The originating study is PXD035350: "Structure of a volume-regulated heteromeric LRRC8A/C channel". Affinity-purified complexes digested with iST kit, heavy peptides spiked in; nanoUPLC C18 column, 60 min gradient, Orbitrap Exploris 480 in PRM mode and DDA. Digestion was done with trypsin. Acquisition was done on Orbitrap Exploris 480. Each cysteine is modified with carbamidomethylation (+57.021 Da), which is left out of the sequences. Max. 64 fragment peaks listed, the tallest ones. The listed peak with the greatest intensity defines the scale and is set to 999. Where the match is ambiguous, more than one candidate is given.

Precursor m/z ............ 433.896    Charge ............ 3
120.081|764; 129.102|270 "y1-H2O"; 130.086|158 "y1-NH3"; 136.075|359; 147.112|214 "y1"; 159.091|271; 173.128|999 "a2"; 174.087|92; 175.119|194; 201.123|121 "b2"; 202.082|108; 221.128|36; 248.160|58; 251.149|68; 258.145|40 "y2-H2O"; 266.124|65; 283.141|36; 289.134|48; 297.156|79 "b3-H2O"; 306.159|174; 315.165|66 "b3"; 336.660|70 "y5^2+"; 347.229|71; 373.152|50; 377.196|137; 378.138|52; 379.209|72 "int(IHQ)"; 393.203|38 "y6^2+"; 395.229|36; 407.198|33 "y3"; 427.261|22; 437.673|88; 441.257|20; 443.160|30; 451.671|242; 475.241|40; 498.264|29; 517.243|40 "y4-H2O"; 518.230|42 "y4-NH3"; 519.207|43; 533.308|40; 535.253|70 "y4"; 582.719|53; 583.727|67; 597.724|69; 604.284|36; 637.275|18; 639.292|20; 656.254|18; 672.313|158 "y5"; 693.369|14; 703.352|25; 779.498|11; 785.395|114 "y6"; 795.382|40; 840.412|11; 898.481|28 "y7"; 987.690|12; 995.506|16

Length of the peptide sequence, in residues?
The peptide is 11 residues long.

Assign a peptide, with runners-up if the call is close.
SLNSIIHQMEK (0.99)

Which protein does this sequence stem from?
Fas-binding factor 1 (FBF1, Q8TES7, Homo sapiens), residues 736 to 746.

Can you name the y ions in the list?
y1, y3, y4, y5, y6 and y7.